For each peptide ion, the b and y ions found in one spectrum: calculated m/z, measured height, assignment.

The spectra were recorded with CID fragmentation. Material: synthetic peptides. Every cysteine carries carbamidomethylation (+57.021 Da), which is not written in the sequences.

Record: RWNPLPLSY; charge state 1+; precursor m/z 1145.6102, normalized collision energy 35
343.188 17 b2
382.197 2 y3
457.231 35 b3
479.250 64 y4
554.283 8 b4
592.334 5 y5
667.367 47 b5
689.387 28 y6
764.420 7 b6
803.430 10 y7
877.504 35 b7
964.536 100 b8
989.509 10 y8

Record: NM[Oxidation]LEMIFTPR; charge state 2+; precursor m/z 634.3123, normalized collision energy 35
262.086 45 b2
272.172 38 y2
317.190 1 y5 2+
373.219 78 y3
375.170 18 b3
447.231 2 y7 2+
503.773 11 y8 2+
504.212 37 b4
520.288 83 y4
748.337 43 b6
764.412 65 y6
893.455 64 y7
895.405 51 b7
996.453 34 b8
1006.539 100 y8
1093.506 4 b9

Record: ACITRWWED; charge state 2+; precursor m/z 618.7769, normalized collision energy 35
232.075 9 b2
263.087 6 y2
345.159 5 b3
394.697 1 b6 2+
396.177 1 y5 2+
446.207 3 b4
449.167 8 y3
503.243 6 y7 2+
552.258 100 b8 2+
583.258 9 y8 2+
602.308 22 b5
635.246 8 y4
788.387 20 b6
791.347 6 y5
892.395 18 y6
974.466 37 b7
1005.479 15 y7
1103.509 1 b8
1165.510 1 y8

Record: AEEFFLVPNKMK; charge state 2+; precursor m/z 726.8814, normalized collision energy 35
278.153 2 y2
330.130 6 b3
406.248 7 y3
415.252 1 y7 2+
477.198 7 b4
520.291 3 y4
562.320 6 y9 2+
588.308 1 b10 2+
617.344 100 y5
624.266 8 b5
626.842 23 y10 2+
691.363 3 y11 2+
716.412 38 y6
737.350 8 b6
829.496 35 y7
836.419 15 b7
933.472 1 b8
976.565 27 y8
1047.515 1 b9
1123.633 8 y9
1175.609 1 b10
1252.676 3 y10
1306.650 5 b11
1381.718 1 y11

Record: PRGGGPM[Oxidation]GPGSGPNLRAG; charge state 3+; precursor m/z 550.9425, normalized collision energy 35
213.116 1 b5 2+
254.161 3 b2
261.643 10 b6 2+
303.178 21 y3
311.183 3 b3
314.182 19 y6 2+
335.160 29 b7 2+
342.693 8 y7 2+
363.671 21 b8 2+
368.204 4 b4
386.209 5 y8 2+
412.198 10 b9 2+
414.720 4 y9 2+
416.262 11 y4
425.226 11 b5
440.708 21 b10 2+
463.246 100 y10 2+
484.224 54 b11 2+
491.757 49 y11 2+
512.735 61 b12 2+
522.278 4 b6
530.305 47 y5
561.261 1 b13 2+
565.275 1 y12 2+
613.801 5 y13 2+
618.283 7 b14 2+
627.357 63 y6
642.312 3 y14 2+
669.314 42 b7
674.825 17 b15 2+
684.379 69 y7
699.333 4 y16 2+
726.335 53 b8
752.875 13 b16 2+
771.411 23 y8
777.384 2 y17 2+
788.394 2 b17 2+
823.388 1 b9
828.432 15 y9
880.409 5 b10
925.485 15 y10
967.441 4 b11
982.506 18 y11
1024.463 5 b12
1129.542 1 y12

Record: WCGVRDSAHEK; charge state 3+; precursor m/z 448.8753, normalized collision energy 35
147.113 3 y1
207.111 1 y3 2+
242.629 1 y4 2+
276.155 3 y2
286.145 5 y5 2+
330.158 8 b5 2+
343.659 1 y6 2+
347.117 21 b2
387.671 3 b6 2+
413.214 17 y3
421.709 5 y7 2+
471.244 3 y8 2+
484.251 2 y4
499.754 100 y9 2+
503.207 1 b4
535.235 7 b9 2+
571.283 15 y5
579.770 60 y10 2+
599.757 19 b10 2+
659.308 1 b5
686.310 1 y6
774.335 1 b6
932.404 1 b8
1069.463 1 b9

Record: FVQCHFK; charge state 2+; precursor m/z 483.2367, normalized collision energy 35
147.113 2 y1
247.144 18 b2
294.181 14 y2
296.139 1 y4 2+
336.650 1 b5 2+
360.168 14 y5 2+
375.203 5 b3
409.703 18 y6 2+
431.240 6 y3
535.233 1 b4
591.271 29 y4
672.292 13 b5
719.329 100 y5
818.398 6 y6
819.361 14 b6

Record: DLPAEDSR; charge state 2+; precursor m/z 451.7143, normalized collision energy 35
175.119 1 y1
229.118 9 b2
262.151 2 y2
326.171 1 b3
337.659 100 y6 2+
377.178 1 y3
394.201 1 y7 2+
397.208 1 b4
506.221 1 y4
526.251 1 b5
577.258 1 y5
641.278 1 b6
674.310 26 y6
728.310 1 b7